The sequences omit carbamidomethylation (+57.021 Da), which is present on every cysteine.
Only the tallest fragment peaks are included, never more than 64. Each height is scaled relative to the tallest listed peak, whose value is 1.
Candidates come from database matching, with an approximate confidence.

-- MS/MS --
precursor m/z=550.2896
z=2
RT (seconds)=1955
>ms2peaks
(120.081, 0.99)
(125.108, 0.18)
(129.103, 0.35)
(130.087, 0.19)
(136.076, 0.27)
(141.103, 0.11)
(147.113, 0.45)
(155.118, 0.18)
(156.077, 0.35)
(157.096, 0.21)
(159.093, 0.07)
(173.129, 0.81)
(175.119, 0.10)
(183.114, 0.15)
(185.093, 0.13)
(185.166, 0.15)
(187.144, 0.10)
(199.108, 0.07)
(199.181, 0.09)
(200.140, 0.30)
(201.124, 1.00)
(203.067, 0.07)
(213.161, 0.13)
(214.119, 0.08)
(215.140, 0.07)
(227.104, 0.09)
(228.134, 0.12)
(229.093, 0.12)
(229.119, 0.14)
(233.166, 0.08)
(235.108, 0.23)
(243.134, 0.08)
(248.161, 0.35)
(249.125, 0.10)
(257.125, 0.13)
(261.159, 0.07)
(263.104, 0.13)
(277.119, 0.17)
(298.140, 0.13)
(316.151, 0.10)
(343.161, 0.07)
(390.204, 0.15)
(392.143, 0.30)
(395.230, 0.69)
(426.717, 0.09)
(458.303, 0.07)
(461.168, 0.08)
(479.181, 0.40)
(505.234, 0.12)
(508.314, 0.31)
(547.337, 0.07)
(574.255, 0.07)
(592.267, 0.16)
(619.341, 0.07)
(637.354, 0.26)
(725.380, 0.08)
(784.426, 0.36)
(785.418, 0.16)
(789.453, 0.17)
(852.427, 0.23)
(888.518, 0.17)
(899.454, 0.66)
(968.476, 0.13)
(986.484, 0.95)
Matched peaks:
- y1, 147.113
- y2, 248.161
- y3, 395.230
- y4, 508.314
- y5, 637.354
- y6, 784.426
- y7, 899.454
- y8, 986.484
- b2, 201.124
- b3, 316.151
- b5, 592.267
- y1-H2O, 129.103
- y1-NH3, 130.087
- y5-H2O, 619.341
- y8-H2O, 968.476
- b2-H2O, 183.114
- b3-H2O, 298.140
- b5-H2O, 574.255
- a2, 173.129
- int(SD), 203.067
- int(EI-CO), 215.140
- int(IF-CO), 233.166
- int(DF-CO), 235.108
- int(EI), 243.134
- int(FT), 249.125
- int(IF), 261.159
- int(DF), 263.104
- int(FE), 277.119
- int(FEI), 390.204
- int(DFE), 392.143
- int(SDFE), 479.181
- int(DFEI), 505.234
- Imm-F, 120.081
Assignment: LSDFEIFTK
Match confidence: 99%
Competing matches: -
Theoretical neutral mass: 1098.5597 Da
Bonds covered: 8 of 8
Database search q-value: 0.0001
Observed mass: 1098.565 Da

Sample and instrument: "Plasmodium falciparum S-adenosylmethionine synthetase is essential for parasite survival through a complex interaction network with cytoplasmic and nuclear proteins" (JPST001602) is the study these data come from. Conditions of this sample: organism: Plasmodium falciparum; strain: NF54; extract: streptavidin pull-down of biotinylated proteins; method: nanoLC-MS/MS Orbitrap Exploris 480 DDA positive mode. Protease used: trypsin. The peptide ions were fragmented by HCD.